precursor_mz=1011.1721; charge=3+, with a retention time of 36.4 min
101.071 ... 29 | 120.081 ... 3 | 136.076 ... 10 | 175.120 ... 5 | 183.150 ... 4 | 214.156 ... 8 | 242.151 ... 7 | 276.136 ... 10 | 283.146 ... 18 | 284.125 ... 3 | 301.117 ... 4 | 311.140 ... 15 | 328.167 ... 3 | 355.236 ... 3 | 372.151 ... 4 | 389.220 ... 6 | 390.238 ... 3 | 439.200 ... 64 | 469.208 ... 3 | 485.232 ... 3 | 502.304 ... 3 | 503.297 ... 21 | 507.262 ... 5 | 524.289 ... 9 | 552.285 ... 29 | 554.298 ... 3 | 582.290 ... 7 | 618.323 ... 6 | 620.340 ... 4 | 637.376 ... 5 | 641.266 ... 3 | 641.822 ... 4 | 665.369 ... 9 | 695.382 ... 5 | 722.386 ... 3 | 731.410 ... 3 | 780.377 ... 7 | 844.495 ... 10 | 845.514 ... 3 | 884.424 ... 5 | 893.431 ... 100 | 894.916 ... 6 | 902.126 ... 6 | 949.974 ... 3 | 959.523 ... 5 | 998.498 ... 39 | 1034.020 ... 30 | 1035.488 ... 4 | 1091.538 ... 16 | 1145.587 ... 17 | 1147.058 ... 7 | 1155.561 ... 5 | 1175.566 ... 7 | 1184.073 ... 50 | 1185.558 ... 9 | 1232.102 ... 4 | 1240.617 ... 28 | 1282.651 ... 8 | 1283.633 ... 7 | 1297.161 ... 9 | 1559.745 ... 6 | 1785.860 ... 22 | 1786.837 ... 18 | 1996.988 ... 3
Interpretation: YFQILGQDAPIPEGGYHGEDLLDTVQR, 0.99
Modifications: none | Formula: C136H203N35O44 | Calculated mass: 3030.4723 Da | Precursor error: +7.3 ppm | Backbone bonds with an ion: 19 of 26 | From protein: Arginine--tRNA ligase (argS, A0A8S0W6D8) | Residues: 190-216 | Organism: Acididesulfobacillus acetoxydans | Observed mass: 3030.494 Da
Identified fragments:
y1+	175.120
y4+	503.297
y5+	618.323
y6+	731.410
y7+	844.495
y8+	959.523
y10+	1145.587
y11+	1282.651
y11++	641.822
y14+	1559.745
y14++	780.377
y16+	1785.860
y16++	893.431
y17++	949.974
y18++	998.498
y19++	1034.020
y20++	1091.538
y21++	1155.561
y22++	1184.073
y23++	1240.617
y24++	1297.161
b2+	311.140
b3+	439.200
b4+	552.285
b5+	665.369
b6+	722.386
y16-H2O++	884.424
y21-NH3++	1147.058
y22-NH3++	1175.566
y23-NH3++	1232.102
a2+	283.146
a4+	524.289
a5+	637.376
int QI-CO	214.156
int QI	242.151
int FQ	276.136
int DAP	284.125
int GQD	301.117
int QIL	355.236
int GQDA	372.151
int FQI	389.220
int FQIL	502.304
Imm-Q	101.071
Imm-F	120.081
Imm-Y	136.076

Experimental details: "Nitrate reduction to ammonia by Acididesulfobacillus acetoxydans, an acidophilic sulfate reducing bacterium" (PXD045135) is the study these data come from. Sample origin: Acididesulfobacillus acetoxydans. Sample conditions: strain: DSM 29876; material: cells; medium: anoxic basal medium with glycerol and yeast extract; time: mid-exponential phase; treatment: nitrate as electron acceptor (20 mM nitrate). Digestion of the proteins employed trypsin. These are HCD spectra acquired on Orbitrap Exploris 480.